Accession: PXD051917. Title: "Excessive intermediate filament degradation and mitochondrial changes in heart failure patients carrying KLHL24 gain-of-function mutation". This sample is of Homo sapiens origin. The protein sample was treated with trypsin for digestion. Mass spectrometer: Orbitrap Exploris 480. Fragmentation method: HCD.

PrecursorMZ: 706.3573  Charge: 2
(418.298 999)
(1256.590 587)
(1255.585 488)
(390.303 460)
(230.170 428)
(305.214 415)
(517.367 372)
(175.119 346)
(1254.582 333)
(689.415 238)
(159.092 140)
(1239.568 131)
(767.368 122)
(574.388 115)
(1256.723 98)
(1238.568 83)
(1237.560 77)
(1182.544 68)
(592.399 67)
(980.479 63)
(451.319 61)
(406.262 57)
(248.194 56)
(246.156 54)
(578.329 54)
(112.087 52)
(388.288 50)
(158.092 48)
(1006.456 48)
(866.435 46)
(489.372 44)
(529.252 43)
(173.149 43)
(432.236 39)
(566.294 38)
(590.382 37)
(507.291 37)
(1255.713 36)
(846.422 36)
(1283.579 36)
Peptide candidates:
1) [TMTpro]-TC[Carbamidomethyl]SNVNWAR 99%
Modifications: a TMTpro tag on the N-terminus and carbamidomethylation on C2; Formula: C53[13C]7H95N17[15N]2O18S; Mass error: +0.1 ppm; Intensity explained: 24%; Backbone bonds with an ion: 7 of 8; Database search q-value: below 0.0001; From protein: Zinc finger Ran-binding domain-containing protein 2 (ZRANB2, O95218); Protein's organism: Homo sapiens; Precursor neutral mass: 1410.700 Da; Residues whose order the peaks leave open: S3-N4
Fragment assignments: 175.119 -> y1; 246.156 -> y2; 432.236 -> y3; 846.422 -> y7; 1006.456 -> y8; 406.262 -> b1; 566.294 -> b2; 767.368 -> b4; 866.435 -> b5; 980.479 -> b6; 158.092 -> y1-NH3; 529.252 -> y4-NH3; 112.087 -> imm(R-NH3); 159.092 -> imm(W); 305.214 -> tag ion